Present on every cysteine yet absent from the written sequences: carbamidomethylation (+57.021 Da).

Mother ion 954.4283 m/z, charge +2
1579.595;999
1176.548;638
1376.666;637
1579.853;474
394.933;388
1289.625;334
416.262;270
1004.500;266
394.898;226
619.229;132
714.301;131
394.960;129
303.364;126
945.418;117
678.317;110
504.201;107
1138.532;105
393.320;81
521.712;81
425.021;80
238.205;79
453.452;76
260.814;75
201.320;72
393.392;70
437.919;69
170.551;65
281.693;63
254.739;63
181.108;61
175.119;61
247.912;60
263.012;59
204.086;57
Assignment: YCAHSIGDETAATDLQR, probability 0.90
PTMs: only the fixed ones
Calculated mass: 1906.8479 Da
Mass error: -3.1 ppm
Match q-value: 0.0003
Source protein: Signal recognition particle subunit SRP68 (G4VPU6)
Residues: 201-217
Measured neutral mass: 1906.842 Da
Order taken from the database: Y1-H4, G7-D8, E9-D14, L15-Q16
Peak labels: y1 175.119 | y3 416.262 | b5 619.229 | b6-H2O 714.301 | prec-H2O 2+ 945.418 | y9 1004.500 | y11 1176.548 | y12 1289.625 | y13 1376.666

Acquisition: The sample comes from Schistosoma mansoni. The sample: material: esophageal fragment of adult worm; time: adult, 45 days after mouse infection. Enzymatic digestion was performed using trypsin. Spectra from Q Exactive HF.